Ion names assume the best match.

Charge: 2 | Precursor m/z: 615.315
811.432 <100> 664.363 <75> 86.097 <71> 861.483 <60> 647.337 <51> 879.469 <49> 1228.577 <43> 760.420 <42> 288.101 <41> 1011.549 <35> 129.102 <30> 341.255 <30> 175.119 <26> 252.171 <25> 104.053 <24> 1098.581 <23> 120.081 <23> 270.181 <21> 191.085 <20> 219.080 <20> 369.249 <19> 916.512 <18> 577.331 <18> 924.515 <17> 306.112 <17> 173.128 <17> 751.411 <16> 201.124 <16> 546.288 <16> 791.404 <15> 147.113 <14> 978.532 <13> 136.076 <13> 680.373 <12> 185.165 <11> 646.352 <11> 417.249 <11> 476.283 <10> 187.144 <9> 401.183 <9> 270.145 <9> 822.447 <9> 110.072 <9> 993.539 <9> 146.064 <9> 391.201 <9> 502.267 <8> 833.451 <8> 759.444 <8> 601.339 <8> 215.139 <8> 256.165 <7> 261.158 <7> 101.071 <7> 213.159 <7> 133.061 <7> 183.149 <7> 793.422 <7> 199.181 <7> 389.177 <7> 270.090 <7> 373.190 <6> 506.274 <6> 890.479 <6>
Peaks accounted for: 175.119 y1 +R, 476.283 y4 +TSI, 577.331 y5 +T, 664.363 y6 +S, 811.432 y7 +F, 924.515 y8 +L, 1011.549 y9 +S, 506.274 y9++, 1098.581 y10 +S, 219.080 b2 +MS, 306.112 b3 +S, 646.352 y6-H2O, 647.337 y6-NH3, 793.422 y7-H2O, 993.539 y9-H2O, 288.101 b3-H2O, 401.183 b4-H2O, 191.085 a2, 173.128 internal SL-CO, 201.124 internal SL, 261.158 internal LF, 86.097 Imm-L/I, 104.053 Imm-M, 120.081 Imm-F
Interpretation: MSSLFSTTSIR, 99%
PTMs: none; Chemical formula: C52H88N14O18S; Share of listed intensity explained: 51%; Backbone bonds with an ion: 8 of 10; Order taken from the database: T8-I10

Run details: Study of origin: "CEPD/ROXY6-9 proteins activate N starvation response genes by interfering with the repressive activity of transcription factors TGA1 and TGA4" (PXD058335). The material is from Arabidopsis thaliana. Digestion enzyme: trypsin. Instrument for these spectra: Q Exactive HF. Fragment peaks have been charge-reduced to 1+ wherever their charge could be determined.